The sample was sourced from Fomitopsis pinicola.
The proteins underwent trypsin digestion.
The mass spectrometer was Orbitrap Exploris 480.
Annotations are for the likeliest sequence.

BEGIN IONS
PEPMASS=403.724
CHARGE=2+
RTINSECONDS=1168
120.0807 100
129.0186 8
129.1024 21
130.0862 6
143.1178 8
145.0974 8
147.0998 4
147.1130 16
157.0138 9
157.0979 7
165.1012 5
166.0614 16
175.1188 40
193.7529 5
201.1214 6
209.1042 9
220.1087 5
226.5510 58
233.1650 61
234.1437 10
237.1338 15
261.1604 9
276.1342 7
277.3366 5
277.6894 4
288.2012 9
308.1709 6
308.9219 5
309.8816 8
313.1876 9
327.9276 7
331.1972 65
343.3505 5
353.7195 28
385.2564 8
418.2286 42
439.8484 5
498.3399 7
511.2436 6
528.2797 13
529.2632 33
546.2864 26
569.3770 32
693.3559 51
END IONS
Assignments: 147.1130 is y1 +K | 234.1437 is y2 +S | 331.1972 is y3 +P | 418.2286 is y4 +S | 546.2864 is y5 +Q | 693.3559 is y6 +F | 261.1604 is b2 +LF | 129.1024 is y1-18 | 130.0862 is y1-17 | 313.1876 is y3-18 | 528.2797 is y5-18 | 529.2632 is y5-17 | 233.1650 is a2 | 276.1342 is internal-FQ | 120.0807 is immonium F
Suggested sequence: LFQSPSK
Assignment confidence: secure, 99%
Close rivals: nothing close
Modified residues: none | Calculated monoisotopic mass: 805.4334 Da | Cleavages seen: 6 of 6 | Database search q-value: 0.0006